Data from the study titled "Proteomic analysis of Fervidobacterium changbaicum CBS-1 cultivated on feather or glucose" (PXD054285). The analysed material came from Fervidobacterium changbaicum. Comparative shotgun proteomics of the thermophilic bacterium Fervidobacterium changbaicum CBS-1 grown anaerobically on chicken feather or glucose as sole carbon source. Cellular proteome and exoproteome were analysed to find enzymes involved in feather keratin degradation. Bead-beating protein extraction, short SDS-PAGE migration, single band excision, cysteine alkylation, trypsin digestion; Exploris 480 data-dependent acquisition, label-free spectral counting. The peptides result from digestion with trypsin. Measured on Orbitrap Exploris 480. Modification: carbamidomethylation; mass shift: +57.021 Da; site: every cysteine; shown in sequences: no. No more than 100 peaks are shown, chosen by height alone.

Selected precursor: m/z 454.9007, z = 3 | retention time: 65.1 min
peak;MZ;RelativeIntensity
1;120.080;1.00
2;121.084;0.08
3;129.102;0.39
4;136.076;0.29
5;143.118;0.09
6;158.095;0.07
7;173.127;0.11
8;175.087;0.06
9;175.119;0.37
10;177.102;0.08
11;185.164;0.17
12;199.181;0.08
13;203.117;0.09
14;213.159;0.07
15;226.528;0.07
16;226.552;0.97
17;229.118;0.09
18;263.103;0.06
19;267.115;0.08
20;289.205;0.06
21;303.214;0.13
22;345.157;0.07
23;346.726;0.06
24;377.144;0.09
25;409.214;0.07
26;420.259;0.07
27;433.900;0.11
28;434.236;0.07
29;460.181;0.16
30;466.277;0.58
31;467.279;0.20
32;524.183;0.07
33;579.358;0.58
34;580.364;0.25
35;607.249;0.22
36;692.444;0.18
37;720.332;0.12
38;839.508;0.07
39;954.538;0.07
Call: M(ox)FNDFLLYKR
Match confidence: 99%
Modified residues: oxidation on M1
Calculated monoisotopic mass: 1361.6802 Da
Precursor error: +0.1 ppm
Bonds covered: 7 of 9
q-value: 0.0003
Species: Fervidobacterium changbaicum
Peak identities: 175.119 = y1, 303.214 = y2, 466.277 = y3, 579.358 = y4, 692.444 = y5, 346.726 = y5^2, 839.508 = y6, 420.259 = y6^2, 954.538 = y7, 524.183 = b4, 158.095 = y1-NH3, 345.157 = b3-CH4SO, 460.181 = b4-CH4SO, 607.249 = b5-CH4SO, 720.332 = b6-CH4SO, 267.115 = a2, 263.103 = DF internal, 377.144 = FND internal, 120.080 = immonium F, 136.076 = immonium Y, 121.084 = immonium F isotope, 467.279 = y3 isotope, 580.364 = y4 isotope